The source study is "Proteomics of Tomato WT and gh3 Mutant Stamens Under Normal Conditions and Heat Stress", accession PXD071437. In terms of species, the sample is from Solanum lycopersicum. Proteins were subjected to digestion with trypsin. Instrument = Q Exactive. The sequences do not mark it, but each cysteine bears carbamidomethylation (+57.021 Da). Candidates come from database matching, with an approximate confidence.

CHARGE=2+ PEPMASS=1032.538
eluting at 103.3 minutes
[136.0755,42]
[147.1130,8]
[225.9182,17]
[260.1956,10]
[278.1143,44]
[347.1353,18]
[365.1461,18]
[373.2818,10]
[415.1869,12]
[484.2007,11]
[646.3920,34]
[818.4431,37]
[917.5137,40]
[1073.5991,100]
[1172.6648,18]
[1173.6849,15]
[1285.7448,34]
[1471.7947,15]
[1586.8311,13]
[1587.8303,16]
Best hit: YNSIDGELVGVVGDSWLLK
Reliability: favoured
Also possible: YNSIDGELVGVVGDSWILK (outside chance)
The sequence fits with Ile and with Leu.
Neutral mass: 2063.061 Da
Ions assigned (first sequence): 136.0755 imm. Y; 147.1130 y1; 260.1956 y2; 278.1143 b2; 347.1353 b3-H2O; 365.1461 b3; 373.2818 y3; 646.3920 y5; 818.4431 y7; 917.5137 y8; 1073.5991 y10; 1172.6648 y11; 1285.7448 y12; 1471.7947 y14; 1586.8311 y15; 1587.8303 y15 isotope